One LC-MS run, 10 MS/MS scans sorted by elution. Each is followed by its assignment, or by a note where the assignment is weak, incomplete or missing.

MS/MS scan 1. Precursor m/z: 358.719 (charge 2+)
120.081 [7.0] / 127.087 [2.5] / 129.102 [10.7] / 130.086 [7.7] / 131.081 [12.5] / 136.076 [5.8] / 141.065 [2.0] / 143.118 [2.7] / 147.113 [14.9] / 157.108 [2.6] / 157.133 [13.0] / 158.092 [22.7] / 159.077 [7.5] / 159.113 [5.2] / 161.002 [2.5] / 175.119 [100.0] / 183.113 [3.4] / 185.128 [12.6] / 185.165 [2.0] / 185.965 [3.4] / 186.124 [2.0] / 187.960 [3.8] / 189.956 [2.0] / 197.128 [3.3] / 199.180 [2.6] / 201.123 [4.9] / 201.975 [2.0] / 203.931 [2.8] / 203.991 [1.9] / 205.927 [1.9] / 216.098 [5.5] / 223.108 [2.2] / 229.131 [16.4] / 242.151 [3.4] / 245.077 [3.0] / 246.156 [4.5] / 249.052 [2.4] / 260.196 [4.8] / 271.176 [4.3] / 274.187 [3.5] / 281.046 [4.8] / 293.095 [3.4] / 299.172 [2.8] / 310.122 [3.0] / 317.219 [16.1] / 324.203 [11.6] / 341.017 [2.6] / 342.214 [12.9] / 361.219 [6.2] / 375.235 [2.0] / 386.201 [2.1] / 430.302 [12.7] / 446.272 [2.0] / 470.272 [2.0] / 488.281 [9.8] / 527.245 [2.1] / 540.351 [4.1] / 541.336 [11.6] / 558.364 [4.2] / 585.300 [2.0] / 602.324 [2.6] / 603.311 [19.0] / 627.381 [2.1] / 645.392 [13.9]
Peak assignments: y1-H2O 129.102, y1-NH3 130.086, a2 131.081, b2-H2O 141.065, y1 147.113, b2 159.077, y2 260.196, internal QLG 299.172, y3 317.219, internal SQLG 386.201, y4 430.302, y5-NH3 541.336, y5 558.364, y6-H2O 627.381, y6 645.392
Assignment: ASQLGLK
How sure: 0.98
Modifications: none; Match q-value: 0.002

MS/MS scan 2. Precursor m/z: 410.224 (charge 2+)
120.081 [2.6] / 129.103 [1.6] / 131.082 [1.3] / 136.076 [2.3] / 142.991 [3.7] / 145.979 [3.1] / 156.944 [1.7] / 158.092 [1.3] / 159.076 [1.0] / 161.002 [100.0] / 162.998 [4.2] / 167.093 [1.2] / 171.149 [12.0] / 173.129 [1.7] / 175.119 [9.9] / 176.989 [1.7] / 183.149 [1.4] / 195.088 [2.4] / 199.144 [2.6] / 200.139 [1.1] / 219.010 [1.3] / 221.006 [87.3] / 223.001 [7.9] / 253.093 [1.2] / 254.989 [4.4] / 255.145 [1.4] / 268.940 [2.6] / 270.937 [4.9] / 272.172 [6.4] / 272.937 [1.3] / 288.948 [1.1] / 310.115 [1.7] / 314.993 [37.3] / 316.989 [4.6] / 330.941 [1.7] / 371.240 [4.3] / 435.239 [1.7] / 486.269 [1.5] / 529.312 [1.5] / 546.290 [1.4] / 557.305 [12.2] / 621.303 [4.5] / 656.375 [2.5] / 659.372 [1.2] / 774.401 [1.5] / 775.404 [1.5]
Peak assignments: no ion series assigned
Assignment: not identified

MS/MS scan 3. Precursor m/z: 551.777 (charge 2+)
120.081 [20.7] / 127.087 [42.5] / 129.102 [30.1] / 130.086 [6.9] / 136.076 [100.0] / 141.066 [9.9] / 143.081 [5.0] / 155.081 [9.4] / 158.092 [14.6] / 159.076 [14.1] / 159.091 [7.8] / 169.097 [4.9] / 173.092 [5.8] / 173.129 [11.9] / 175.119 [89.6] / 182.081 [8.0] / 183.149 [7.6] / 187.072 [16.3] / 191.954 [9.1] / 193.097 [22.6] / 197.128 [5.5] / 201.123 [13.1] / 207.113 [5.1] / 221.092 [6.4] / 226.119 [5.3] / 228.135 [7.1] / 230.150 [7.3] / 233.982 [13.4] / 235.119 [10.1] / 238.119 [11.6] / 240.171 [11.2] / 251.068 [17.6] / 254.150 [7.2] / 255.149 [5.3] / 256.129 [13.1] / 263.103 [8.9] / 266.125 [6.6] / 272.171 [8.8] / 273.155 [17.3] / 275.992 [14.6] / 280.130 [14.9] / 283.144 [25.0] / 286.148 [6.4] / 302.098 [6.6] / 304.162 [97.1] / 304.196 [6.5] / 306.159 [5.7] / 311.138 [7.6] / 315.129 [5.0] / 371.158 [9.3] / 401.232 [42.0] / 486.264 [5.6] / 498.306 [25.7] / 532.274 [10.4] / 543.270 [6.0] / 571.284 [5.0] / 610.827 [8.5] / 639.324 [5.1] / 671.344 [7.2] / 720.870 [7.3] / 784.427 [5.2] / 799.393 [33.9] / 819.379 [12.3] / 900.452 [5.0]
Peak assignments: y1-NH3 158.092, a2 159.076, y1 175.119, b2 187.072, b5++ 286.148, b3 302.098, y2 304.162, y6++ 401.232, internal DLRL 498.306, y4 532.274, precursor-NH3++ 543.270, b5 571.284, y5-NH3 671.344, y6-NH3 784.427, b7 799.393
Assignment: GEDLRLDER
How sure: 0.60

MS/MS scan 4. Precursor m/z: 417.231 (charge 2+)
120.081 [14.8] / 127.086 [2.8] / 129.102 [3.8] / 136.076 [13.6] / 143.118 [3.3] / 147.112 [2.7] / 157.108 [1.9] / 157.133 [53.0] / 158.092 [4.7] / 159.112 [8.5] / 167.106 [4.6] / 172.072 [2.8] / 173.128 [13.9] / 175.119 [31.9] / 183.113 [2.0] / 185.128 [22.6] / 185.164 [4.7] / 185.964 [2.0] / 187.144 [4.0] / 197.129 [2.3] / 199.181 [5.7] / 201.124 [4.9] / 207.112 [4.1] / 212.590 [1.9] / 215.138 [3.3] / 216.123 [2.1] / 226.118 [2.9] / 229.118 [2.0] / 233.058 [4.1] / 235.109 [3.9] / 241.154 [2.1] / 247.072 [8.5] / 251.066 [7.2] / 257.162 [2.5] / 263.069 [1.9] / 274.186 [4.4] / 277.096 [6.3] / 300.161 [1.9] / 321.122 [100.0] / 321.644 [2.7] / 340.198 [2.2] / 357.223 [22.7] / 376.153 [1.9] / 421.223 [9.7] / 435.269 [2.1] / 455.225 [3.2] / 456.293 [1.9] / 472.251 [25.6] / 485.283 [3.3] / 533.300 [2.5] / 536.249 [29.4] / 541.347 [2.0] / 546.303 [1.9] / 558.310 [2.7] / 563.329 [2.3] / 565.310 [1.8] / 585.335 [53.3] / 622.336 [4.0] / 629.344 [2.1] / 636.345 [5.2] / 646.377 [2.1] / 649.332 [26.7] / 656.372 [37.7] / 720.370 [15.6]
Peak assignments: y1-H2O 157.108, a2 157.133, y1-NH3 158.092, y1 175.119, b2 185.128, y2-NH3 257.162, y2 274.186, y3-CH4SO 357.223, internal IDM[Oxidation] 376.153, y3 421.223, y4-CH4SO 472.251, y4 536.249, y5-CH4SO 585.335, y5 649.332, y6-CH4SO 656.372, y6 720.370
Assignment: LAIDM[Oxidation]VR
How sure: 0.95
Modifications: oxidation on M5; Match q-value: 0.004

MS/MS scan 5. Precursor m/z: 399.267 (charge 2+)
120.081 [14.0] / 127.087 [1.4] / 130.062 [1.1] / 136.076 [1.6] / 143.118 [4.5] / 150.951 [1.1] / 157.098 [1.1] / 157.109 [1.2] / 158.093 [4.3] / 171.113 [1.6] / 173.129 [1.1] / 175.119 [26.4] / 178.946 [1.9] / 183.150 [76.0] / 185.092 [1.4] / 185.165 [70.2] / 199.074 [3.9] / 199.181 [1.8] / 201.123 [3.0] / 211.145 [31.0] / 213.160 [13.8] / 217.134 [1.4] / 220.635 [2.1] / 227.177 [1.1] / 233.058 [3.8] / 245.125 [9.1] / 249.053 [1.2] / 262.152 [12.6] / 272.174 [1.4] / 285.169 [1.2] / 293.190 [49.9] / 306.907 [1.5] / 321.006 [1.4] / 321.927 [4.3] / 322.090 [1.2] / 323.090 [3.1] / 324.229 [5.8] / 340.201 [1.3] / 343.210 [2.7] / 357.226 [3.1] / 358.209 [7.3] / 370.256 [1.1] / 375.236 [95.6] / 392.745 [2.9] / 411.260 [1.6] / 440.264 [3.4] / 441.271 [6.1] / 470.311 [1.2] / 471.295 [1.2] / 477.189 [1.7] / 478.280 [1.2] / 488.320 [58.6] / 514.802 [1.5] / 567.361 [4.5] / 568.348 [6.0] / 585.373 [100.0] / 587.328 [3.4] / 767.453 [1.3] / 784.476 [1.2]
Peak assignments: y1-H2O 157.109, y1-NH3 158.093, internal LS-CO 173.129, y1 175.119, internal PL-CO 183.150, a2 185.165, internal LS 201.123, internal PL 211.145, b2 213.160, y5++ 293.190, y3-H2O 357.226, y3-NH3 358.209, y3 375.236, internal PLSL 411.260, y4-H2O 470.311, y4-NH3 471.295, y4 488.320, y5-H2O 567.361, y5-NH3 568.348, y5 585.373
Assignment: IVPLSLR
How sure: 0.40
Also possible: IVPLSIR, 0.40

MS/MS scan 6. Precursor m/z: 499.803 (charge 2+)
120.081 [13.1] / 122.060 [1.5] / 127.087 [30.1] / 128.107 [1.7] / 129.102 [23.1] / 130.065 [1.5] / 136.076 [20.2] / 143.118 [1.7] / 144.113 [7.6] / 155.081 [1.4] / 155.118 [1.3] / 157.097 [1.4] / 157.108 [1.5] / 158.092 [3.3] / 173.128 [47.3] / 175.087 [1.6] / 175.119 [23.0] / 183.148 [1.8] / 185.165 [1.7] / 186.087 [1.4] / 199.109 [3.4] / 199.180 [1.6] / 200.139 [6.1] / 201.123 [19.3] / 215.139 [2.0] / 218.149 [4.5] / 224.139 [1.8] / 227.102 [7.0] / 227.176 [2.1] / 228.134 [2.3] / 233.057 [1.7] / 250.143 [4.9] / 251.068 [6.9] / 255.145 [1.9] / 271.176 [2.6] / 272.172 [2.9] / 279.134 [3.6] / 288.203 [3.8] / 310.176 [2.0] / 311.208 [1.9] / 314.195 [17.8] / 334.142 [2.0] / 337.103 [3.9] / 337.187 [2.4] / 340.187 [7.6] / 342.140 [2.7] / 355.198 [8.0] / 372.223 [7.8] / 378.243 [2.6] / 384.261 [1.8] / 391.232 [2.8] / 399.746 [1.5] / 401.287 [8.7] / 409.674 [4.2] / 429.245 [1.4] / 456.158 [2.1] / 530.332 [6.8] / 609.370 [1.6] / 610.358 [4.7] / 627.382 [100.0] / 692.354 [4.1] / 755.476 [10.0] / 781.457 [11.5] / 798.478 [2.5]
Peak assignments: no ion series assigned
Assignment: unidentified

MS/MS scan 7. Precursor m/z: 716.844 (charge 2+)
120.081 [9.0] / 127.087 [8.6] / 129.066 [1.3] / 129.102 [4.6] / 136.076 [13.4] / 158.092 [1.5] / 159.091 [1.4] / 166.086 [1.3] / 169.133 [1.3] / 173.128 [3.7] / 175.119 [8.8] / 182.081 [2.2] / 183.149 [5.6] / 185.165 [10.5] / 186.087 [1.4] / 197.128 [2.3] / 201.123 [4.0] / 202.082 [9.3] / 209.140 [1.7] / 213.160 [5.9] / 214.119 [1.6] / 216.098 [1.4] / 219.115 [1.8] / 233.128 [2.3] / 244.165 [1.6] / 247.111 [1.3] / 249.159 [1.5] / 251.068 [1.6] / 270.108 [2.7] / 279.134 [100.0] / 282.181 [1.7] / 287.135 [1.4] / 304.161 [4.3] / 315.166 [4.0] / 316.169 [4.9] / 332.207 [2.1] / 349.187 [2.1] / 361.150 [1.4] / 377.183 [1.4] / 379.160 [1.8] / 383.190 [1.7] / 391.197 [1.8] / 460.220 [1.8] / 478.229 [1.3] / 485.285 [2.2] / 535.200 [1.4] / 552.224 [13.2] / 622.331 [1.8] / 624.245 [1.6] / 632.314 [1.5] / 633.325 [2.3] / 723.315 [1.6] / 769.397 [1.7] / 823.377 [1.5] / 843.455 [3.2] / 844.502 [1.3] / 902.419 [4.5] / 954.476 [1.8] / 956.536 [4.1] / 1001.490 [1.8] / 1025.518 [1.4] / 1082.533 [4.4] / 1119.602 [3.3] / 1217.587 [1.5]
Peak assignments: no ion series assigned
Assignment: unassigned

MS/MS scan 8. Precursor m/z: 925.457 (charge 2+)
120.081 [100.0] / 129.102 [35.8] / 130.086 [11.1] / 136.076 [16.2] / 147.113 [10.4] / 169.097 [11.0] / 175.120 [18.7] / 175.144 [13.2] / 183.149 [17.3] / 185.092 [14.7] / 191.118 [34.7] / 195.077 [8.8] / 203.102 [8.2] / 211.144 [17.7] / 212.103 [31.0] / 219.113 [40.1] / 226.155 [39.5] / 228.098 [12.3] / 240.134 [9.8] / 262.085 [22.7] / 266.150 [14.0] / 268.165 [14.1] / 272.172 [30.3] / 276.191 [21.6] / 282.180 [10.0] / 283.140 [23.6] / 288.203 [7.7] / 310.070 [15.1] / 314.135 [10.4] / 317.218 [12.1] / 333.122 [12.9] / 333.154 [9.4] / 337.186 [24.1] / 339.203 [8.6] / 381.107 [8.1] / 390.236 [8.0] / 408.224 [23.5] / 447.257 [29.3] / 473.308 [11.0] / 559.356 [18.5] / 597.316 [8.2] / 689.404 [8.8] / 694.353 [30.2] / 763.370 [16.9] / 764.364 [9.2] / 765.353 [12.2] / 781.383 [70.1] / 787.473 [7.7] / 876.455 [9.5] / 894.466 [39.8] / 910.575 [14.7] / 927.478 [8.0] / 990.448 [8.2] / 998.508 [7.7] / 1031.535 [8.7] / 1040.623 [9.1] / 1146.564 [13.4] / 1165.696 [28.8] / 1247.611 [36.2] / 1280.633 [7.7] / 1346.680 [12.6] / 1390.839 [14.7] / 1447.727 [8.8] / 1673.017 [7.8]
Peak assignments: y1 175.120, b2-H2O 185.092, b2 203.102, b3-H2O 314.135, y5 559.356, y7 787.473, y9 1031.535, y10 1146.564, y11 1247.611, y12 1346.680, y13 1447.727
Assignment: TTEATVTDEDIDAILSR
How sure: 0.90
Modifications: none; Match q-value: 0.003; Source protein: Transcription activator (PTSG_00442, F2TWH7)

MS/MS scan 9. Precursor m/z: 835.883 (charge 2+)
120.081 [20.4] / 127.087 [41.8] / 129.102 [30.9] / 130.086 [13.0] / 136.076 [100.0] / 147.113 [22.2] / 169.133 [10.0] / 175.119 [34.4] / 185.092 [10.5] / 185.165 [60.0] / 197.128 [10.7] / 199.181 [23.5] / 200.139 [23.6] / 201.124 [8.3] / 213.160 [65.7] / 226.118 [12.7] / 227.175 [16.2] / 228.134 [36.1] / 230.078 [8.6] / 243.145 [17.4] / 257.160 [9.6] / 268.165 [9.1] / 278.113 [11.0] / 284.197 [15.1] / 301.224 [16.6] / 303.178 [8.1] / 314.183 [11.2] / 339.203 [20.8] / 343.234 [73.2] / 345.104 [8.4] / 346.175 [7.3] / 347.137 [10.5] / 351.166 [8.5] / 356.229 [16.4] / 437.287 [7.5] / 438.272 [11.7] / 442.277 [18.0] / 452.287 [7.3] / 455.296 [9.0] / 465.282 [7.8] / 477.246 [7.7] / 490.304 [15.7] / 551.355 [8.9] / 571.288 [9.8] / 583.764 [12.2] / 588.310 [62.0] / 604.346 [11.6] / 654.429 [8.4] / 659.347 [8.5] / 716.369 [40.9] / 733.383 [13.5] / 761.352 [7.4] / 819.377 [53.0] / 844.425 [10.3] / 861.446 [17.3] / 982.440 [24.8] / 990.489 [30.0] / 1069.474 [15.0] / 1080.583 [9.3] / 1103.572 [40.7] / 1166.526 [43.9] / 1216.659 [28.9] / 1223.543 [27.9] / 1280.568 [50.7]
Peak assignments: no ion series assigned
Assignment: no peptide assigned

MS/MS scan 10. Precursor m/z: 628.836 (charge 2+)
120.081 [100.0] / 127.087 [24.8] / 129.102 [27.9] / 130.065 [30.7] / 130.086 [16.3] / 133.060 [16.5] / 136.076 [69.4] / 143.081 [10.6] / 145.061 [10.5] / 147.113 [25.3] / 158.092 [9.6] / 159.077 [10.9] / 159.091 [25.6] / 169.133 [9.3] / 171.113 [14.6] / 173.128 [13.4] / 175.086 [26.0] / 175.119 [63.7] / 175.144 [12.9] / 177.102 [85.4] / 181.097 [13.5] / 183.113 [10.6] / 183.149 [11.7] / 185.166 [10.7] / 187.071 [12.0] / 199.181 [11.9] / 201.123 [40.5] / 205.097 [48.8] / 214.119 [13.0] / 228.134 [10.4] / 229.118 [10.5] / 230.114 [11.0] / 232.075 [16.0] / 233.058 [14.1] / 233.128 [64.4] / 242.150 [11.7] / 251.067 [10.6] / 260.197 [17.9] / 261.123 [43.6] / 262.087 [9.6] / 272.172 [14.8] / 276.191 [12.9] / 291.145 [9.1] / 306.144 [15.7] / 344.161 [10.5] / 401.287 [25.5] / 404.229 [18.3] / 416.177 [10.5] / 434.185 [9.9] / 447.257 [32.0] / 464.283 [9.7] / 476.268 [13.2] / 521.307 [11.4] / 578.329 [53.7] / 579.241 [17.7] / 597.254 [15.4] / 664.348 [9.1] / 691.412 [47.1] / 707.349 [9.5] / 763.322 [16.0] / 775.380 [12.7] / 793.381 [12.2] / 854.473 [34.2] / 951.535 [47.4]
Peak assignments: imm. F 120.081, y1-H2O 129.102, y1-NH3 130.086, imm. Y 136.076, y1 147.113, internal LG 171.113, a2 177.102, b2 205.097, internal LGG 228.134, internal PY-CO 233.128, y2 260.197, internal PY 261.123, b3 306.144, y4-NH3 447.257, y4 464.283, y9++ 476.268, y5 521.307, y6 578.329, y7 691.412, b8-H2O 775.380, b8 793.381, y8 854.473, y9 951.535
Assignment: GFTPYLGGGFLK
How sure: 0.99
Modifications: none; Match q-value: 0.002; Source protein: E1 ubiquitin-activating enzyme (PTSG_08720, F2UKH6)

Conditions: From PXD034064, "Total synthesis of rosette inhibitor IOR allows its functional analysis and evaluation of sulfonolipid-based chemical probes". The study examines the function and protein binding partners of the bacterial sulfonolipid IOR-1A, an inhibitor of rosette formation in the choanoflagellate Salpingoeca rosetta. Synthetic photoaffinity IOR probes were applied to live cells or lysates of S. rosetta and of the bacteria Algoriphagus machipongonensis and Echinicola pacifica. After UV crosslinking, probe-bound proteins were enriched and identified by chemical proteomics. For digestion, trypsin was used.